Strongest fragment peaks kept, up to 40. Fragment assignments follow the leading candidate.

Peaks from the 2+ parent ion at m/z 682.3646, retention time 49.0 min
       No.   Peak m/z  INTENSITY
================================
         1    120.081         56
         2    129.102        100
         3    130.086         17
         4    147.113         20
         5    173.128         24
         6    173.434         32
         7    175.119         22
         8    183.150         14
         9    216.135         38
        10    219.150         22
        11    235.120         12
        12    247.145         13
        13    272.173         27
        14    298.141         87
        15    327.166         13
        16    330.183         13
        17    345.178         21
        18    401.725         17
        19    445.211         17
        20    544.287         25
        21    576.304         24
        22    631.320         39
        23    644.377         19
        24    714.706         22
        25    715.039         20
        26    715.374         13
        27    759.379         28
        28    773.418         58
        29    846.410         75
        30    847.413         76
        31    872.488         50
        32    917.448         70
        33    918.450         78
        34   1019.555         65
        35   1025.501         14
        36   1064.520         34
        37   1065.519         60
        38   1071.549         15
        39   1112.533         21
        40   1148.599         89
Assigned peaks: 175.12 -> y1 +R, 644.38 -> y5, 773.42 -> y6 +E, 872.49 -> y7 +V, 1019.56 -> y8 +F, 1148.60 -> y9 +E, 216.14 -> b2 +SK, 345.18 -> b3 +E, 327.17 -> b3-H2O, 120.08 -> Imm-F
Candidates, best first: {"SKEFVEEVIQR": 0.99}
PTMs: none
Molecular formula: C60H98N16O20
Share of listed intensity explained: 29%
Cleavages seen: 6 of 10
From protein: von Willebrand factor (Vwf, Q8CIZ8)
Position in protein: 1517-1527
Order not fixed by the main ion series: S1-K2, E7-Q10

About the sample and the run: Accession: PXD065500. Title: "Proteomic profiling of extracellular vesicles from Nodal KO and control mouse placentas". Biological source: Mus musculus. Extracellular vesicles were isolated from embryonic day 10.5 placentas of control mice and mice with a uterine-specific Nodal knockout. Proteomes of the vesicles were compared to see whether they reflect impaired placentation and midgestational pregnancy complications. Recorded for this sample: material: placental extracellular vesicles; time: embryonic day 10.5; extract: size exclusion chromatography EVs, gel band. Cleavage enzyme: trypsin. Mass spectrometer used: Orbitrap Fusion.